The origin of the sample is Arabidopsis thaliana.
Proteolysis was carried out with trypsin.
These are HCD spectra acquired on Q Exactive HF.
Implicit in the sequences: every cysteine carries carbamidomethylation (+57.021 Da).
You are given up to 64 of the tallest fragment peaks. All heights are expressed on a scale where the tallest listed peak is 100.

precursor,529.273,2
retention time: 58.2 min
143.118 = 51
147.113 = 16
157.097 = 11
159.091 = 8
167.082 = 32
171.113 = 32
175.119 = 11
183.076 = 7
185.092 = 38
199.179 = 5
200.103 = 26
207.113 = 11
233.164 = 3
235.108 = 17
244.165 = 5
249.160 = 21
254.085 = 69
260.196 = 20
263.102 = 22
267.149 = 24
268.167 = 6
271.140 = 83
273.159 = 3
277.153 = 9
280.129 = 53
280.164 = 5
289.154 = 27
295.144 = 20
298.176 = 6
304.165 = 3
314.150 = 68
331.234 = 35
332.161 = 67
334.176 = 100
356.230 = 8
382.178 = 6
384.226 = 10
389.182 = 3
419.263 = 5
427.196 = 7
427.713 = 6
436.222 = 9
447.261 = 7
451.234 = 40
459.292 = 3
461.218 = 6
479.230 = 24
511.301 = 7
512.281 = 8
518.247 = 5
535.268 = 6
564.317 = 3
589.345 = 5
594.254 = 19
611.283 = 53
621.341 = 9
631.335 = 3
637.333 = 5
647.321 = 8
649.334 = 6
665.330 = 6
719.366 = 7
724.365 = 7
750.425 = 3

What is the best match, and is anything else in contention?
{"GLYLPSFFN": "98%"}

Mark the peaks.
a2 143.118, b2 171.113, y2-NH3 263.102, y2 280.129, int. LPS-H2O 280.164, int. LPS 298.176, int. PSF-H2O 314.150, int. PSF 332.161, b3 334.176, int. SFF 382.178, a4 419.263, y3 427.196, b4 447.261, int. PSFF 479.230, y5-NH3 594.254, y5 611.283, y6 724.365

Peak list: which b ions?
b2, b3 and b4.

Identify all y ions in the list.
y2, y3, y5 and y6.